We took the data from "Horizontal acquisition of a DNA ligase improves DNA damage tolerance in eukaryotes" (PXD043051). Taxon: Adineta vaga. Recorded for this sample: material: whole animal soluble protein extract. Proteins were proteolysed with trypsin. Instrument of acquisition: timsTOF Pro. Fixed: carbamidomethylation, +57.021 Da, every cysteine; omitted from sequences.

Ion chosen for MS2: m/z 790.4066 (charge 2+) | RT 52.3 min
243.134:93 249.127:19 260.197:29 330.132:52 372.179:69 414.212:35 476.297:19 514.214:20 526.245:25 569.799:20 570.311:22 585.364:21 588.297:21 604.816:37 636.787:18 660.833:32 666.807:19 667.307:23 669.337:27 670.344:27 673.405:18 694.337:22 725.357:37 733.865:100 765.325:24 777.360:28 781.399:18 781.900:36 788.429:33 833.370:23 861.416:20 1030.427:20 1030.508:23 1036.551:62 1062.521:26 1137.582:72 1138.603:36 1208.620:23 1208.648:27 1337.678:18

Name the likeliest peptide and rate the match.
IEEATTFDHYILK (prob. 99%)

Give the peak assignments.
243.134 -> b2 | 260.197 -> y2 | 330.132 -> internal-EEA | 372.179 -> b3 | 414.212 -> internal-HYI | 526.245 -> b5-H2O | 604.816 -> y10 2+ | 660.833 -> y11-NH3 2+ | 669.337 -> y11 2+ | 673.405 -> y5 | 725.357 -> y12-NH3 2+ | 733.865 -> y12 2+ | 781.399 -> precursor-H2O 2+ | 781.900 -> precursor-NH3 2+ | 788.429 -> y6 | 1036.551 -> y8 | 1137.582 -> y9 | 1208.620 -> y10 | 1337.678 -> y11